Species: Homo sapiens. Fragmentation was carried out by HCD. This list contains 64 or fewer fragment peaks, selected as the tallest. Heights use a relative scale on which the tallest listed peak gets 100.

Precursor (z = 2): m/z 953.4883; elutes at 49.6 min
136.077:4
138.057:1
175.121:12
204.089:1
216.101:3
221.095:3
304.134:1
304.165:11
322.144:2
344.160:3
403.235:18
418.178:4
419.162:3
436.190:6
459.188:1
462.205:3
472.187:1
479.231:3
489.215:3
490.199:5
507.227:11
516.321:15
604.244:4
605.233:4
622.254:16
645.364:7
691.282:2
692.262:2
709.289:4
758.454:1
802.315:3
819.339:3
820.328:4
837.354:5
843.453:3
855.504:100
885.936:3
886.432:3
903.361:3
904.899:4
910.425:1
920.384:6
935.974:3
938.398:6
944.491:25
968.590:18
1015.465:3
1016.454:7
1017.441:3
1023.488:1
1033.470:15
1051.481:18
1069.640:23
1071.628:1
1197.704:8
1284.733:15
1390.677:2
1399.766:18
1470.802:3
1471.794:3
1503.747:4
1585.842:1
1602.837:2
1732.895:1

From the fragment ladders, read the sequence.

The precursor sits at m/z 953.4883 with charge 2+, so the neutral mass is 1904.962 Da.

Stepping through the y ions from the C-terminus, beginning from water plus a proton (19.018):
y1 175.121: +156.103 = R
y2 304.165: +129.044 = E
y3 403.235: +99.070 = V
y4 516.321: +113.086 = L/I
y5 645.364: +129.043 = E
y6 758.454: +113.090 = L/I
y7 855.504: +97.050 = P
y8 968.590: +113.086 = L/I
y9 1069.640: +101.050 = T
y10 1197.704: +128.064 = Q
y11 1284.733: +87.029 = S
y12 1399.766: +115.033 = D
y13 1470.802: +71.036 = A
Remaining mass between the last y ion and MH+: 435.17 = a stretch of undetermined residues

b ions: N-terminus first, starting mass one proton (1.007):
b2 221.095: +220.088 = a gap (could be G + Y, in either order)
b3 322.144: +101.049 = T
b4 436.190: +114.046 = N
b5 507.227: +71.037 = A
b6 622.254: +115.027 = D
b7 709.289: +87.035 = S
b8 837.354: +128.065 = Q
b9 938.398: +101.044 = T
b10 1051.481: +113.083 = L/I
b? 1390.677: +339.196 = a stretch of undetermined residues
b? 1503.747: +113.070 = L/I
The last b ion falls 384.21 short of MH+ minus water, which corresponds to a stretch of undetermined residues

These singly charged ions give only part of the sequence: <gap 220.088>TNADSQTLPLELVER. Mass does not tell L from I, so L stands for either.

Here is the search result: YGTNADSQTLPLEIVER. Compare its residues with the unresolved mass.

The gap of 220.088 is YG, calculated 220.085.
Peptide mass: 1904.948 Da (calculated).

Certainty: almost certain
Fragment matches: Y immonium = 136.077 | y1 = 175.121 | TN internal = 216.101 | b2 = 221.095 | b3-H2O = 304.134 | y2 = 304.165 | b3 = 322.144 | GTNA internal = 344.160 | y3 = 403.235 | b4-H2O = 418.178 | b4-NH3 = 419.162 | b4 = 436.190 | a5 = 479.231 | b5-H2O = 489.215 | b5-NH3 = 490.199 | b5 = 507.227 | y4 = 516.321 | b6-H2O = 604.244 | b6-NH3 = 605.233 | b6 = 622.254 | y5 = 645.364 | b7-H2O = 691.282 | b7-NH3 = 692.262 | b7 = 709.289 | y6 = 758.454 | b8-H2O = 819.339 | b8-NH3 = 820.328 | b8 = 837.354 | y15++ = 843.453 | y7 = 855.504 | b9-H2O = 920.384 | b9 = 938.398 | parent-H2O++ = 944.491 | y8 = 968.590 | a10 = 1023.488 | b10-H2O = 1033.470 | b10 = 1051.481 | y9 = 1069.640 | y10 = 1197.704 | y11 = 1284.733 | b13 = 1390.677 | y12 = 1399.766 | y13 = 1470.802 | y13 13C = 1471.794 | b14 = 1503.747 | b15 = 1602.837